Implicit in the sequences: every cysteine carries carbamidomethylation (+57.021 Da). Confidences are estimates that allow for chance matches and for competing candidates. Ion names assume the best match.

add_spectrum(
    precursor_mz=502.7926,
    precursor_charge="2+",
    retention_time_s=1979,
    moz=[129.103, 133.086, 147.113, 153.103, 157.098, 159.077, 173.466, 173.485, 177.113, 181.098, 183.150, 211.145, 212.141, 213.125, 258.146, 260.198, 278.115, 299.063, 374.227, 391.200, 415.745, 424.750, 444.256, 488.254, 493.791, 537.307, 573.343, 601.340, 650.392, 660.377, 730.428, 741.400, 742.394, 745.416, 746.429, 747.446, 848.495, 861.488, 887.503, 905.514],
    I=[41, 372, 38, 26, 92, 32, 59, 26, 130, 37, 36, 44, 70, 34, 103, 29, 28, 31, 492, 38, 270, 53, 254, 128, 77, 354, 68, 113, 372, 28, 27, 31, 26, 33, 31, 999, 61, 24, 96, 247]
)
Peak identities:
y1	147.11
y2	260.20
y4	537.31
y5	650.39
y6	747.45
y6²⁺	374.23
y7	848.50
y7²⁺	424.75
y8	905.51
b2	157.10
b3	258.15
y7-H2O²⁺	415.75
y8-H2O	887.50
y8-H2O²⁺	444.26
a2	129.10
precursor-H2O²⁺	493.79
internal GT	159.08
internal PL-CO	183.15
internal PL	211.15
internal YN	278.12
internal LYN	391.20
internal PLYN	488.25
internal PLYNI	601.34
Match: VGTPLYNIK
Posterior probability: 99%
Modified residues: none
Molecular formula: C47H77N11O13
Precursor error: +0.4 ppm
Share of listed intensity explained: 79%
Cleavages seen: 7 of 8
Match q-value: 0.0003
Protein: Elongation factor 2 (eft2b, B6JXX7)
Location: 761-769
Order taken from the database: Y6-N7

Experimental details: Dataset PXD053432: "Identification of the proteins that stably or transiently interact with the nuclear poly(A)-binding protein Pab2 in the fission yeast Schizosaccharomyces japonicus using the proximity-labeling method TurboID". Sample species: Schizosaccharomyces japonicus. Sample details: material: vegetative cells; genotype: Pab2-TurboID fusion; treatment: bait: Pab2-TurboID proximity labeling; extract: streptavidin enrichment of biotinylated proteins. The peptides come from proteins digested with trypsin. MS instrument: Orbitrap Fusion | fragmentation: HCD.